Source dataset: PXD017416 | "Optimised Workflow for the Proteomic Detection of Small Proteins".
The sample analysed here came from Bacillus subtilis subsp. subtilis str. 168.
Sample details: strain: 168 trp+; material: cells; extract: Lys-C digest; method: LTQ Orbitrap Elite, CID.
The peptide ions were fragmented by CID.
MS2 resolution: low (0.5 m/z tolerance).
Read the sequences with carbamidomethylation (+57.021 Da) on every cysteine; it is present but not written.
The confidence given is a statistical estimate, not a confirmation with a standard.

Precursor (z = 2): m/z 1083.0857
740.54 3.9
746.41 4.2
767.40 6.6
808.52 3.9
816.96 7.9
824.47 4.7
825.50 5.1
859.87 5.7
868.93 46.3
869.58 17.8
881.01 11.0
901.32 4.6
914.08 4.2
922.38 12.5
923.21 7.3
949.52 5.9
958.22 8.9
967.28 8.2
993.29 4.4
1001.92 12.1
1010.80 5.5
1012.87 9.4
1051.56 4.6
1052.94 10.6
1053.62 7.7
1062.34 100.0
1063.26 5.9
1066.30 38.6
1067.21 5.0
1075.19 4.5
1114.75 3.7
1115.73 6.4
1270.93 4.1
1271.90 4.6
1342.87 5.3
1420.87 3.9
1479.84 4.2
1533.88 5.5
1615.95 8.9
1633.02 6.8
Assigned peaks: 746.41 -> y7, 1114.75 -> y11, 1270.93 -> y12, 868.93 -> y17²⁺, 824.47 -> b8, 1051.56 -> b10
Leading candidate: [Carbamyl]-VTADSGIHARPATVLVQTASK
Reliability: 35%
Other candidates: none of these - 65%